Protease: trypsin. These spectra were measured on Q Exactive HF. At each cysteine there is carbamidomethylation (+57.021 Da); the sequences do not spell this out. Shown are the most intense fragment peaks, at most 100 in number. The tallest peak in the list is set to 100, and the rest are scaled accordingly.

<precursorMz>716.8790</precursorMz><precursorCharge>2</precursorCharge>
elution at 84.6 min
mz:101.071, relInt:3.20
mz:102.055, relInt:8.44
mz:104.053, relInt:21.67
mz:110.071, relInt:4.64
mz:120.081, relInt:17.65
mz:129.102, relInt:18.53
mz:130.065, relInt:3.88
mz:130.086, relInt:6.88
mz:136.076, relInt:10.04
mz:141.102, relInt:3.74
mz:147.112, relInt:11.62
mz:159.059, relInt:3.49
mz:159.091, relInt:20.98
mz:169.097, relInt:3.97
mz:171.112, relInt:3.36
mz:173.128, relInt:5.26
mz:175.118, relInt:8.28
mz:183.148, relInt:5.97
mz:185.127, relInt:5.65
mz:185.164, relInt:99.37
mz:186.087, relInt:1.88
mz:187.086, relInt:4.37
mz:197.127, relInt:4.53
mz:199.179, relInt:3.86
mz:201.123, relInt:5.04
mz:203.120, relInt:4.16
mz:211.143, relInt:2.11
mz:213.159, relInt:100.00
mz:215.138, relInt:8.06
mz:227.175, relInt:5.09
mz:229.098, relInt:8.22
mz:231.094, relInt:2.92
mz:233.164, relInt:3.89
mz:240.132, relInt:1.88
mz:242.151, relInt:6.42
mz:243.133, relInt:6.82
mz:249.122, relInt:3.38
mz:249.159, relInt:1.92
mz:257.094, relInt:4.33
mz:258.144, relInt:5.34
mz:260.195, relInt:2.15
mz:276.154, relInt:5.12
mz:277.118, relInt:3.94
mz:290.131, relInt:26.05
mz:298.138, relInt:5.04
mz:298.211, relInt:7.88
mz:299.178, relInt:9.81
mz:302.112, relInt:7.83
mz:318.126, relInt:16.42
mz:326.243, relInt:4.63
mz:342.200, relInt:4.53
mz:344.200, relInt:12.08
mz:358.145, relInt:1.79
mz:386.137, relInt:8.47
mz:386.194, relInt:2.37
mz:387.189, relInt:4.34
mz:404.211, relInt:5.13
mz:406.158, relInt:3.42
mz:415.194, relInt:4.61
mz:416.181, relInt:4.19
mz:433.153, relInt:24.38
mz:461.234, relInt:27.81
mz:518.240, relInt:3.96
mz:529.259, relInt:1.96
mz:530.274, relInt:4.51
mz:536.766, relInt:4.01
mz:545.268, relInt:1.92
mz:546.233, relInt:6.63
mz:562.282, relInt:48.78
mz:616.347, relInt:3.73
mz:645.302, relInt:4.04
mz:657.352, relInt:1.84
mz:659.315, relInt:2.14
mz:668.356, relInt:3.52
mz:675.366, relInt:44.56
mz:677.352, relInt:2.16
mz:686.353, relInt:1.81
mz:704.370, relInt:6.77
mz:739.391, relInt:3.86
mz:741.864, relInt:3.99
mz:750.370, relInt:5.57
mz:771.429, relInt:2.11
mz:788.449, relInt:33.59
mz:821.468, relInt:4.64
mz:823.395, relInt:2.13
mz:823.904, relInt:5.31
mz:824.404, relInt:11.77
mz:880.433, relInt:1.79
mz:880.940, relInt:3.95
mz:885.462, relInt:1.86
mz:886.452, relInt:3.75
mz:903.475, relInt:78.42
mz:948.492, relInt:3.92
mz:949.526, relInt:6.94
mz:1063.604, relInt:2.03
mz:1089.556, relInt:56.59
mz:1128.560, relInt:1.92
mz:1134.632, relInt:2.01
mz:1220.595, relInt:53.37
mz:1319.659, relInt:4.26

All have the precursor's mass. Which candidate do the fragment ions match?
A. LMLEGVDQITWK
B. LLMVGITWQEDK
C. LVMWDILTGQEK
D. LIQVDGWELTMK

LVMWDILTGQEK, listed as C. Matched b and y ions stand at 2 for A, 3 for B, 15 for C and 4 for D.

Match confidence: 0.99
Ions assigned:
ion	m/z
b2+	213.159
a2+	185.164
y8+	903.475
y9+	1089.556
y10+	1220.595
y5+	562.282
y6+	675.366
y7+	788.449
y4+	461.234
int MW-CO	290.131
int MWD	433.153
imm. M	104.053
imm. W	159.091
y1-H2O+	129.102
int MW	318.126
b3+	344.200
y1+	147.112
imm. E	102.055
int LT	215.138
int WD	302.112
y1-NH3+	130.086
int MWDI	546.233
y2-H2O+	258.144
y3+	404.211
y2+	276.154
int IL	227.175
int WDI	415.194
int LT-H2O	197.127
int DIL	342.200
b4+	530.274
y3-NH3+	387.189
y11+	1319.659
b5+	645.302
y9-NH3++	536.766
int IL-CO	199.179
y8-NH3+	886.452
imm. Q	101.071
y7-NH3+	771.429
int GQ	186.087
y8-H2O+	885.462
y6-H2O+	657.352